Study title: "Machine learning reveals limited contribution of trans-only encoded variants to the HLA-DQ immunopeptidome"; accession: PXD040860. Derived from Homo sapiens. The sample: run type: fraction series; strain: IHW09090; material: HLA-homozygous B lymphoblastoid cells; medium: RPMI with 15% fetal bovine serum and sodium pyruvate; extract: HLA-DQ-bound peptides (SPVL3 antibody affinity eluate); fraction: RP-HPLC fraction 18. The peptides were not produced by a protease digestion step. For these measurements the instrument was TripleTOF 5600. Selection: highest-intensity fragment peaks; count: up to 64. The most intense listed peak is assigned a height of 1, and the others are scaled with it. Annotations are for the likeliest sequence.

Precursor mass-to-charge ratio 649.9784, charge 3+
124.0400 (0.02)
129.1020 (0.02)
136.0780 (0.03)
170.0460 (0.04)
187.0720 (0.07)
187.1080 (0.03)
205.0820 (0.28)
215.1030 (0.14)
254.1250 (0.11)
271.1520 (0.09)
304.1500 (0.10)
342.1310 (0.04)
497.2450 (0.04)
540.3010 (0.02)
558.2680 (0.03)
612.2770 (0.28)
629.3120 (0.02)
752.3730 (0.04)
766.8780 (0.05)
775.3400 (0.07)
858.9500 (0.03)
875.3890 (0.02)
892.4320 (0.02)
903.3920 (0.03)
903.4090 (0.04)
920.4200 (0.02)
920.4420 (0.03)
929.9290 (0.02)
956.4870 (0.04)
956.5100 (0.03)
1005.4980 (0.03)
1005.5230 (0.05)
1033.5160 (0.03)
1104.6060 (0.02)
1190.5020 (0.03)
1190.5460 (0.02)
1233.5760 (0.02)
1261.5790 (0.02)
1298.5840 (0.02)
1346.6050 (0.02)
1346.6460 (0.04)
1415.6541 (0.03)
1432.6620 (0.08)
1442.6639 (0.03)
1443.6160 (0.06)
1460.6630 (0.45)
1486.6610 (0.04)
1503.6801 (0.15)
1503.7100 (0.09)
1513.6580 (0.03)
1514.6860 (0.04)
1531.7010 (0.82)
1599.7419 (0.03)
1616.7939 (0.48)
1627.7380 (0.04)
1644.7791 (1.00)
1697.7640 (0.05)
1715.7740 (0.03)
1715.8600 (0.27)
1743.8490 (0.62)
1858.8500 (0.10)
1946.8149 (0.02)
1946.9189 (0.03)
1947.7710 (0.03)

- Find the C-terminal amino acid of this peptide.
  That is alanine (A).

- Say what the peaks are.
  1644.78 (b15+); 1531.70 (b14+); 1743.85 (b16+); 1460.66 (b13+); 612.28 (b5+); 205.08 (y2+); 215.10 (VD internal); 254.13 (b2-NH3+); 1858.85 (b17+); 304.15 (y3+); 271.15 (b2+); 1432.66 (a13+); 187.07 (y2-H2O+); 775.34 (b6+); 1443.62 (b13-NH3+); 497.25 (b4+); 1514.69 (b14-NH3+); 1627.74 (b15-NH3+); 342.13 (PED internal); 1513.66 (b14-H2O+); 1442.66 (b13-H2O+); 187.11 (VD-CO internal); 903.39 (b7+); 136.08 (b2++); 929.93 (b17++)

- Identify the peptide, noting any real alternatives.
  NRPEDYQGGRTGEAIVDA (99%)

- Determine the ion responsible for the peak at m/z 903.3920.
  What appears at m/z 903.3920 is b7+, namely the first 7 residues (NRPEDYQ), charge 1+.